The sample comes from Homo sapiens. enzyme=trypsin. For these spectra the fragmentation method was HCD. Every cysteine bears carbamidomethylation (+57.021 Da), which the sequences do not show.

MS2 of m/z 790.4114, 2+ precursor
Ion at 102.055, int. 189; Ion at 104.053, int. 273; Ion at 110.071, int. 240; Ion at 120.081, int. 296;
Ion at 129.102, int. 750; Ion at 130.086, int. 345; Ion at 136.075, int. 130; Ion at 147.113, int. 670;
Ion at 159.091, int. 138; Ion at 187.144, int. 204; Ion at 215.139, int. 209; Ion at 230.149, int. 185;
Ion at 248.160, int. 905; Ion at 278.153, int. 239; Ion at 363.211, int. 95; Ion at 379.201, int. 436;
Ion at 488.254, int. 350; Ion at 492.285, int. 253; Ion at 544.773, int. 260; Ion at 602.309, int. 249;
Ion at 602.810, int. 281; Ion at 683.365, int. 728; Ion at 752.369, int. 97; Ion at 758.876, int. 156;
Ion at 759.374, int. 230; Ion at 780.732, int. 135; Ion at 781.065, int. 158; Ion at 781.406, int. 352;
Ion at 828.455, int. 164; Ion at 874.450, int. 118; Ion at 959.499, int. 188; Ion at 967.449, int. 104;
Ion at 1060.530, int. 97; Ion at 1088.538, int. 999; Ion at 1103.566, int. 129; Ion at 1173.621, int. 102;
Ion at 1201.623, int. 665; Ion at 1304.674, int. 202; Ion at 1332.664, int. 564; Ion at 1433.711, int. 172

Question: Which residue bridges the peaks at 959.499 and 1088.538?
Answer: With a residue mass of 129.043, glutamate (E) matches the gap of 129.039.

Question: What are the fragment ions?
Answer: 147.113 y1 +K, 248.160 y2 +T, 379.201 y3 +M, 492.285 y4 +I, 752.369 y6 +ME, 683.365 y12²⁺, 828.455 b8, 959.499 b9 +M, 1088.538 b10 +E, 544.773 b10²⁺, 1201.623 b11 +I, 1332.664 b12 +M, 1433.711 b13 +T, 129.102 y1-H2O, 130.086 y1-NH3, 230.149 y2-H2O, 1173.621 a11, 1304.674 a12, 781.406 p-H2O²⁺, 102.055 imm. E, 104.053 imm. M

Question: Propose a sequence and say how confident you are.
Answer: VDVTSRAVMEIMTK
Certainty: confident
Could also be: none in contention